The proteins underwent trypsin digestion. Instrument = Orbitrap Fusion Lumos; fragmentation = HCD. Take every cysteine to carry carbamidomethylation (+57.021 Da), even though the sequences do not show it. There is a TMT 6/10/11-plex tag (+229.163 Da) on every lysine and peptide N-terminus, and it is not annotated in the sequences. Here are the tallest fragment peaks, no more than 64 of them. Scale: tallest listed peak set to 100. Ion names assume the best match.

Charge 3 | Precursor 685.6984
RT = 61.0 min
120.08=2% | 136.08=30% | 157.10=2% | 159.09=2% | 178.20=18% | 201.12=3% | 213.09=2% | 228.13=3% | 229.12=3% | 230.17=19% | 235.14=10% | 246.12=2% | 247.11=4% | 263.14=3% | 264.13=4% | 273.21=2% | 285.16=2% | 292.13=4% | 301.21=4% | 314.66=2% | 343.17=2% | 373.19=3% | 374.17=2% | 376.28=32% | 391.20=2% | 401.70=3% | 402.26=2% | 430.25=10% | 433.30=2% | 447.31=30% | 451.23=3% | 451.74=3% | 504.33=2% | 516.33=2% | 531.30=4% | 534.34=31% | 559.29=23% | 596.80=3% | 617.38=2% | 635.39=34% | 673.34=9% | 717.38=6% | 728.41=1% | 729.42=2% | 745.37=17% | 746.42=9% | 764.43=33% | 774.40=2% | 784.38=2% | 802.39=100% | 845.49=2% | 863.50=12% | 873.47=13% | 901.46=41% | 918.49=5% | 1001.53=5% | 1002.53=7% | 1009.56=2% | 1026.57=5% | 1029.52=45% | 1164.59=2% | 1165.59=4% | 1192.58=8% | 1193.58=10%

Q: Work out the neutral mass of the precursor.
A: 2054.073 Da, found by subtracting 1.00728 from the m/z and multiplying the difference by 3.

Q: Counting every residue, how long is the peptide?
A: The peptide is 14 residues long.

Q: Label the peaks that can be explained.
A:
| m/z | ion |
|---|---|
| 136.08 | immonium Y |
| 157.10 | int(GV) |
| 159.09 | immonium W |
| 201.12 | int(VE-CO) |
| 228.13 | int(VQ) |
| 229.12 | int(VE) |
| 230.17 | whole tag |
| 235.14 | int(YV-CO) |
| 263.14 | int(YV) |
| 264.13 | int(QY-CO) |
| 273.21 | a1 |
| 285.16 | int(GVQ) |
| 292.13 | int(QY) |
| 301.21 | b1 |
| 376.28 | y1 |
| 391.20 | int(VQY) |
| 402.26 | a2 |
| 430.25 | b2 |
| 447.31 | y2 |
| 516.33 | y3-H2O |
| 531.30 | a3 |
| 534.34 | y3 |
| 559.29 | b3 |
| 617.38 | y4-H2O |
| 635.39 | y4 |
| 717.38 | a4 |
| 745.37 | b4 |
| 746.42 | y5-H2O |
| 764.43 | y5 |
| 774.40 | a5 |
| 784.38 | b5-H2O |
| 802.39 | b5 |
| 845.49 | y6-H2O |
| 863.50 | y6 |
| 873.47 | a6 |
| 901.46 | b6 |
| 1001.53 | a7 |
| 1026.57 | y7 |
| 1029.52 | b7 |
| 1164.59 | a8 |
| 1192.58 | b8 |
| 1193.58 | b8 iso1 |

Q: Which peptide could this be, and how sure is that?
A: AEEWGVQYVETSAK
Probability: 99%

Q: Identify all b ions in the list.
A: b1, b2, b3, b4, b5, b6, b7 and b8.